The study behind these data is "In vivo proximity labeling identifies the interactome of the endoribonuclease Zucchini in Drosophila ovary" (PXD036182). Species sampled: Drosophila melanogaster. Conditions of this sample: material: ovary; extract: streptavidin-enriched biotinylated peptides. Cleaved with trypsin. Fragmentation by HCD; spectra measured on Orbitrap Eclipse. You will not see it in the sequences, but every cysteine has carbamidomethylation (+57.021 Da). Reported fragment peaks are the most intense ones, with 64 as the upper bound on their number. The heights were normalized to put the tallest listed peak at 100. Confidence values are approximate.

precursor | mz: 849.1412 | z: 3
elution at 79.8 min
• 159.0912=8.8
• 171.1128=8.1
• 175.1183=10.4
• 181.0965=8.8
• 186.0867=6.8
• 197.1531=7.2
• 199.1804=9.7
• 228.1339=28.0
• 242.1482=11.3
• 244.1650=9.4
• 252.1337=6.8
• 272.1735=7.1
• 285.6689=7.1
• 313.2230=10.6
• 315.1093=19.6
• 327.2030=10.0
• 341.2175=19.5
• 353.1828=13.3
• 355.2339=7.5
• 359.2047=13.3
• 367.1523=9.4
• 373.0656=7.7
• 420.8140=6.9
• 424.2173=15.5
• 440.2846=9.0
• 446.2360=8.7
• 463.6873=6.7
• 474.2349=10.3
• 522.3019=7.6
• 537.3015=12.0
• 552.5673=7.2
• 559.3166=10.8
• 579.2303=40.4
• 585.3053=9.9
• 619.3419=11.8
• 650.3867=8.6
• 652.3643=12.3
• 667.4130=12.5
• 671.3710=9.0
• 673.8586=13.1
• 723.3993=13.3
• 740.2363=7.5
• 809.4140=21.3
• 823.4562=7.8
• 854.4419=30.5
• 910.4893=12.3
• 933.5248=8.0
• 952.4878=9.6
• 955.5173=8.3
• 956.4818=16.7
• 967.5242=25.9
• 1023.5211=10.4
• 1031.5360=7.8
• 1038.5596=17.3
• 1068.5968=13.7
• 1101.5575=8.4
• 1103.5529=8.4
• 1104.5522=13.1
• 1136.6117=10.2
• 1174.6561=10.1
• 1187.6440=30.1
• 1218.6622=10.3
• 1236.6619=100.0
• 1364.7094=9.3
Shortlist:
- GGLIVNISSVAGLQPTAIMAIYSAAK: strong, 90%
Modifications: none; Elemental formula: C114H193N29O34S; Error: +1.3 ppm; Bond coverage: 12 of 25; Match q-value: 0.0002; From protein: Fat body protein 2 (Dmel\CG4842, Q9VV47); Species: Drosophila melanogaster
What each peak is:
1236.6619 y12
854.4419 y8
228.1339 b3
967.5242 y9
341.2175 b4
1038.5596 y10
1068.5968 b12
723.3993 y7
673.8586 y13-H2O++
667.4130 b7
652.3643 y6
537.3015 b6-NH3
242.1482 int(AGL)
313.2230 a4
1218.6622 y12-H2O
327.2030 int(IVN)
585.3053 int(PTAIMA)
1364.7094 y13
440.2846 b5
650.3867 b7-NH3
823.4562 b9-H2O